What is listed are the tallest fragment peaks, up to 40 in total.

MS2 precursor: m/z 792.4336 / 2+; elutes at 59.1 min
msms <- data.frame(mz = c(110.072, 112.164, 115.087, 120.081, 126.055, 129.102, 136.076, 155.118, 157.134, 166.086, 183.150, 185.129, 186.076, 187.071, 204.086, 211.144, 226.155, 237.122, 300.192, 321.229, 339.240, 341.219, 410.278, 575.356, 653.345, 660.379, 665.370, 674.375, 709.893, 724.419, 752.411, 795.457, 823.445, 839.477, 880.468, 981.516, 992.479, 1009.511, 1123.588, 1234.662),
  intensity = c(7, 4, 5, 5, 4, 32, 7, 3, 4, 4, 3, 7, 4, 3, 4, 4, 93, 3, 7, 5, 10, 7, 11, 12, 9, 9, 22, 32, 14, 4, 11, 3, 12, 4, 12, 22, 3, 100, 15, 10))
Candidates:
1. RGLYYVAGEPKLAF (confidence 99%)
PTMs: none
Molecular formula: C76H114N18O19
Calculated mass: 1582.8508 Da
Share of listed intensity explained: 78%
From protein: Large ribosomal subunit protein uL30 (HERILL_LOCUS8989, A0A7R8YUH5)
Protein positions: 81-94
Organism: Hermetia illucens
Assigned peaks:
  166.086 y1
  237.122 y2
  575.356 y5
  653.345 b5
  752.411 b6
  823.445 b7
  880.468 b8
  1009.511 b9
  1234.662 b11
  674.375 b12++
  709.893 b13++
  992.479 b9-NH3
  665.370 b12-H2O++
  724.419 a6
  795.457 a7
  981.516 a9
  157.134 int. LA-CO
  185.129 int. LA
  187.071 int. GE
  226.155 int. PK
  339.240 int. PKL
  410.278 int. PKLA
  120.081 immonium F
  136.076 immonium Y

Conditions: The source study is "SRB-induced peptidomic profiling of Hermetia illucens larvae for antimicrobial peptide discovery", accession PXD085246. The sample material stems from Hermetia illucens. Sample details: material: whole larvae; time: fifth-instar larvae, 24 h after challenge; treatment: untreated control; extract: 8 M urea lysate, ultrafiltration filtrate (peptides). The peptides were measured without protease digestion. Fragmentation: HCD; instrument: Q Exactive HF-X.